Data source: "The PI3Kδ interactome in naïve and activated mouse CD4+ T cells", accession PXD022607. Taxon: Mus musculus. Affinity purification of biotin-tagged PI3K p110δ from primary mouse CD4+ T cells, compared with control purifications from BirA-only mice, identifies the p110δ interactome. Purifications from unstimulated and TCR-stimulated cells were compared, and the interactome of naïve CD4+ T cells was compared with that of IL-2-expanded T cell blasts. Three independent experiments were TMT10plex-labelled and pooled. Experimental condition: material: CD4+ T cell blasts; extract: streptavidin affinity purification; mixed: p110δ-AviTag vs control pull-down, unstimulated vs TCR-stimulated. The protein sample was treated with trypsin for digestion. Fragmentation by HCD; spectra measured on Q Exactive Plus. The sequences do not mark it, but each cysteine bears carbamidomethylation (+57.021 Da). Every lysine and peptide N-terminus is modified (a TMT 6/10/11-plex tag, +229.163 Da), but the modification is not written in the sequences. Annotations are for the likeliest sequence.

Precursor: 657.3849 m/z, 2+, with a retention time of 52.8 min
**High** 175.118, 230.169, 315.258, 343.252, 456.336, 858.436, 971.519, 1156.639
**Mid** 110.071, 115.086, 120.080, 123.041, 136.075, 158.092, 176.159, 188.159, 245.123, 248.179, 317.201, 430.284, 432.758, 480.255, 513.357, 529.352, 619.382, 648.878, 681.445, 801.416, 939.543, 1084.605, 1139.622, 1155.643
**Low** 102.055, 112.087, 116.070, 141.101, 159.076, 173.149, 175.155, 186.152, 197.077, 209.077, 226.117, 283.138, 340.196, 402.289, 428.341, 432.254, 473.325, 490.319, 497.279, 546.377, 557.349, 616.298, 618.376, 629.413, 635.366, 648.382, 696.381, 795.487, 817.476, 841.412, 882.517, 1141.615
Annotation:
m/z 175.118: y1
m/z 432.254: y4
m/z 801.416: y8
m/z 858.436: y9
m/z 971.519: y10
m/z 343.252: b1
m/z 456.336: b2
m/z 513.357: b3
m/z 681.445: b5
m/z 795.487: b6
m/z 882.517: b7
m/z 939.543: b8
m/z 158.092: y1-NH3
m/z 245.123: y2-NH3
m/z 616.298: y6-NH3
m/z 841.412: y9-NH3
m/z 315.258: a1
m/z 428.341: a2
m/z 648.382: p-H2O^2+
m/z 648.878: p-NH3^2+
m/z 226.117: internal GPA
m/z 283.138: internal PAN
m/z 112.087: imm(R-NH3)
m/z 230.169: tag ion
Top hit: LLGPANSGLSR
Match probability: 99%
Modified residues: only the fixed ones
Elemental formula: C54[13C]4H101N16[15N]O17
Theoretical neutral mass: 1312.7666 Da
Precursor mass error: -8.6 ppm
Bond coverage: 8 of 10
Protein match: Nucleoside diphosphate kinase homolog 7 (Nme7, Q9QXL8)
Position in protein: 194-204
Organism: Mus musculus
Precursor neutral mass: 1312.755 Da
Stretches of unproven order: P4-A5, L9-S10